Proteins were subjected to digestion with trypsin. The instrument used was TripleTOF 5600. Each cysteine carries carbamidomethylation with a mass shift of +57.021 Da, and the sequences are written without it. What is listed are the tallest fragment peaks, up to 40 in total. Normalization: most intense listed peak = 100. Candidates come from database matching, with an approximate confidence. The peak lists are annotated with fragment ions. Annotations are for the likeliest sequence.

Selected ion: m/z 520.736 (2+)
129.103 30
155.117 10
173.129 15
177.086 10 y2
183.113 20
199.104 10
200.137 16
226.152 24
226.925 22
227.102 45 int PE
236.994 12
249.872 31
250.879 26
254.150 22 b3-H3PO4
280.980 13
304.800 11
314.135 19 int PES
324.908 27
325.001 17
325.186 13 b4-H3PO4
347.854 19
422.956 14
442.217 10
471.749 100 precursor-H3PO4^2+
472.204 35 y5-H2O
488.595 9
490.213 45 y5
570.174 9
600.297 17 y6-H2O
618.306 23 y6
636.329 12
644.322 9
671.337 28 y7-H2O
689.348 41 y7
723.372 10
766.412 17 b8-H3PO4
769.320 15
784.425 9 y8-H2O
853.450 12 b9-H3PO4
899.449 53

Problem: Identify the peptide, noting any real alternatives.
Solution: AS(+79.97)IAKPESSA (confidence 95%)

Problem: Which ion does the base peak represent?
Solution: m/z 471.749 = precursor-H3PO4^2+; the whole peptide after loss of phosphoric acid.

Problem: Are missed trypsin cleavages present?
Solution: No, none.

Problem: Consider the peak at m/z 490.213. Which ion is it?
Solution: The ion y5 accounts for m/z 490.213: the last 5 residues (PESSA), charge 1+.

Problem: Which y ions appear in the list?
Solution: y2, y5, y6 and y7.